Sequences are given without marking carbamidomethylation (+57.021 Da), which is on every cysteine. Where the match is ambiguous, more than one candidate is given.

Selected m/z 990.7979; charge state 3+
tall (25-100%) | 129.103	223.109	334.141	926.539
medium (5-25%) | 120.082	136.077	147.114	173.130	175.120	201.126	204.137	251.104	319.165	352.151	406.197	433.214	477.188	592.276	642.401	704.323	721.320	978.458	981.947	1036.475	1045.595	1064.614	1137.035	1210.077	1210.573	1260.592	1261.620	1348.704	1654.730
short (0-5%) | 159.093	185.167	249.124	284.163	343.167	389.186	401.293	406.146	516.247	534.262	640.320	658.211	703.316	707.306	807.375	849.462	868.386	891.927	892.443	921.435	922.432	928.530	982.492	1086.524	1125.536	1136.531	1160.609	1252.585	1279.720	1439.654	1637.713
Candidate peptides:
* SYTVTFTVDSSKPSGSNSFGSIEWSDGK: 99%
Modifications: none | Formula: C130H192N32O48 | Calculated mass: 2969.3567 Da | Precursor mass error: +5.1 ppm | Intensity explained: 61% | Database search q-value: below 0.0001 | Precursor neutral mass: 2969.372 Da
Peak labels: b3-H2O at 334.141; a2 at 223.109; y1-H2O at 129.103; y16 at 1654.730; b2 at 251.104; b3 at 352.151; y5 at 592.276; immonium Y at 136.077; y6 at 721.320; y4 at 406.197; int(TV-CO) at 173.130; y2 at 204.137; y23²⁺ M+1 at 1210.573; immonium F at 120.082; y9 at 978.458; y20²⁺ at 1036.475; y24²⁺ at 1260.592; y1 at 147.114; b4-H2O at 433.214; int(TV) at 201.126; y22²⁺ M+1 at 1137.035; y3 at 319.165; y23²⁺ at 1210.077; immonium W at 159.093; b5-H2O at 534.262; int(TF) at 249.124; y17²⁺ at 891.927; y10 at 1125.536; int(SIEW) at 516.247; y6-H2O at 703.316; y16-NH3 at 1637.713; y8 M+1 at 922.432; y8 at 921.435; y22²⁺ at 1136.531

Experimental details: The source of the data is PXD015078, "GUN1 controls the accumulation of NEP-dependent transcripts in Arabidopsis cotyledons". Material from Arabidopsis thaliana was analysed. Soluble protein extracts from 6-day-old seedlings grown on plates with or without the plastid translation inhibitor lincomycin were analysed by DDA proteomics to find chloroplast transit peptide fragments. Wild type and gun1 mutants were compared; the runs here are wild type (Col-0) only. Protease used: trypsin. Instrument | Q Exactive.